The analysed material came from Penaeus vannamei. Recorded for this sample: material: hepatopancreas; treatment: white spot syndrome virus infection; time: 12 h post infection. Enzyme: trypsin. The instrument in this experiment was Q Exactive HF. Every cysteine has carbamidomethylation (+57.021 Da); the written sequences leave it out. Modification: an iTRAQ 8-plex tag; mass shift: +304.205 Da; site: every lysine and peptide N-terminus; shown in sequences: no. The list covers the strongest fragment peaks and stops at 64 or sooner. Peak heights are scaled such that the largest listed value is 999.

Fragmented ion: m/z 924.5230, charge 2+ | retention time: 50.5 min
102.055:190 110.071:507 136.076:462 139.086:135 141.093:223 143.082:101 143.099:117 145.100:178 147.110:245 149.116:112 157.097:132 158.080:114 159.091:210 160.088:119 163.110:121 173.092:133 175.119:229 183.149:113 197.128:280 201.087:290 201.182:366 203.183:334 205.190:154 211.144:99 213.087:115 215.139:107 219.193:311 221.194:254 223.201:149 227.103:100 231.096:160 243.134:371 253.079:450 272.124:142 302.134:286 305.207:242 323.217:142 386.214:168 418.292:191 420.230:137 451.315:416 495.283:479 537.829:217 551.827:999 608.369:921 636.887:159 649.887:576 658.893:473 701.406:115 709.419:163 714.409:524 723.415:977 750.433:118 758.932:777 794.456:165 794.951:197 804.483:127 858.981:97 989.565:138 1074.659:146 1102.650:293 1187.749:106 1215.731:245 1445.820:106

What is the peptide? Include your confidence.
RLTEQGLLTEAAEI
Match confidence: 0.99
Competing matches: none

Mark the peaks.
102.06 (imm. E); 143.08 (int. AA); 173.09 (int. EA-CO); 197.13 (int. LT-H2O); 201.09 (int. EA); 213.09 (int. TE-H2O); 215.14 (int. LT); 231.10 (int. TE); 243.13 (y2-H2O); 272.12 (int. EAA); 302.13 (int. TEA); 551.83 (b7++); 608.37 (b8++); 649.89 (b9-H2O++); 658.89 (b9++); 714.41 (b10-H2O++); 723.42 (b10++); 758.93 (b11++); 794.46 (b12++); 794.95 (b12++ 13C); 804.48 (b4); 989.57 (b6); 1074.66 (a7); 1102.65 (b7); 1215.73 (b8); 1445.82 (b10)

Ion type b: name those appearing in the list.
b4, b6, b7, b8, b9, b10, b11 and b12.

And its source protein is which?
Xanthine dehydrogenase (C7M84_013571, A0A3R7NW33), residues 473 to 486.